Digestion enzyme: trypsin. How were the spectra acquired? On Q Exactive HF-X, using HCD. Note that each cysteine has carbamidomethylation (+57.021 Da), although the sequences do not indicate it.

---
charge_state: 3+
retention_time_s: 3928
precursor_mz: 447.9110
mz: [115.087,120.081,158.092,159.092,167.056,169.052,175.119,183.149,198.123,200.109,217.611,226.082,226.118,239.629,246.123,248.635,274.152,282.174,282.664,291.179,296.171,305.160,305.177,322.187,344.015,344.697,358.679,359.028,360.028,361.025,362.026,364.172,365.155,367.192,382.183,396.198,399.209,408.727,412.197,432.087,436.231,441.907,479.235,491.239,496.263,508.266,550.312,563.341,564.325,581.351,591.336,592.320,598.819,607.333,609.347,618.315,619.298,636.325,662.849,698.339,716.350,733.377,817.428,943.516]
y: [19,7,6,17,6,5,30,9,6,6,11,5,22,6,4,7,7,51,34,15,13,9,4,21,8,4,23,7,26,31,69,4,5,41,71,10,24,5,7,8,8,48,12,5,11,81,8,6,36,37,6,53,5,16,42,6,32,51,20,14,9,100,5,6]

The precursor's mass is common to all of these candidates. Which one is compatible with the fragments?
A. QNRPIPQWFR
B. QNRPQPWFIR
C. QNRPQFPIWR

A. Matched b and y ions: 15 for A, 8 for B and 8 for C.

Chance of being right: 99%
Annotation:
733.38 y5
508.27 y3
382.18 b3-NH3
592.32 b5-NH3
636.33 y4
441.91 parent-H2O^3+
609.35 b5
367.19 y5^2+
581.35 a5
619.30 y4-NH3
175.12 y1
399.21 b3
358.68 y5-NH3^2+
226.12 internal PQ
322.19 y2
159.09 imm(W)
607.33 y9^2+
296.17 b5-H2O^2+
479.24 b4-NH3
496.26 b4
305.16 y2-NH3
716.35 y5-NH3
550.31 y8^2+
412.20 internal PQW
120.08 imm(F)
248.64 b4^2+
198.12 internal PQ-CO
618.32 y4-H2O
591.34 b5-H2O
158.09 y1-NH3
239.63 b4-H2O^2+
200.11 b3^2+
943.52 y7
408.73 b7-H2O^2+
598.82 y9-NH3^2+
491.24 y3-NH3
226.08 b2-NH3
817.43 b7-NH3
344.70 b6-H2O^2+
246.12 y3-NH3^2+
305.18 b5^2+